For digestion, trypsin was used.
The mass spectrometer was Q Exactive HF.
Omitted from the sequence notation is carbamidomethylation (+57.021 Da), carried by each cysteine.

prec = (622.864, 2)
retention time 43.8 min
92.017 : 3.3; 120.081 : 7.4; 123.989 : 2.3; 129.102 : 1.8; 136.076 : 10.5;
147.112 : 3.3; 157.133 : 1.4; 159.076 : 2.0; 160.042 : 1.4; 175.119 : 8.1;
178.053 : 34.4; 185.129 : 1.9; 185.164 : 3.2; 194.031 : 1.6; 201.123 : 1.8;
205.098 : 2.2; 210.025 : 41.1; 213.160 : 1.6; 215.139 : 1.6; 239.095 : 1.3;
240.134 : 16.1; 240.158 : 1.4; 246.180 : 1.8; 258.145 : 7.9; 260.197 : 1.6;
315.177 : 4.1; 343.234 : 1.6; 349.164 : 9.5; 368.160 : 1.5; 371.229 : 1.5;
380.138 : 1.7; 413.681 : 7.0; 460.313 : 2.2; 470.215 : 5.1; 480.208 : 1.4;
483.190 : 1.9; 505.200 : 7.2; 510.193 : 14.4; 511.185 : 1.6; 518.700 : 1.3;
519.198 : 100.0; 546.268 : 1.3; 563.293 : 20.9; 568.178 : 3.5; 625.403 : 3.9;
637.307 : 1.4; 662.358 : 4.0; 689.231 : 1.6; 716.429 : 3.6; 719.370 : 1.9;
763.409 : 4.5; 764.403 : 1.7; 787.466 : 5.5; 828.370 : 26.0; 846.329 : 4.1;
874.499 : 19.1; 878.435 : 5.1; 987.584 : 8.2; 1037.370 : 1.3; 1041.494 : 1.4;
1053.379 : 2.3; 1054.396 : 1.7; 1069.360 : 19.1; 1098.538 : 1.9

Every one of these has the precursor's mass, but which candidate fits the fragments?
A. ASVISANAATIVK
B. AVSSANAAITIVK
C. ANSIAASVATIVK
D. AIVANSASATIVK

A
Count the b and y ions that match: 10 for A, 5 for B, 3 for C and 4 for D.

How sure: very high
Explained peaks: y1 at 147.11, y2 at 246.18, y4 at 460.31, y7 at 716.43, y8 at 787.47, y9 at 874.50, y10 at 987.58, b2 at 159.08, b3 at 258.15, b4 at 371.23, y1-18 at 129.10, b3-18 at 240.13, a4 at 343.23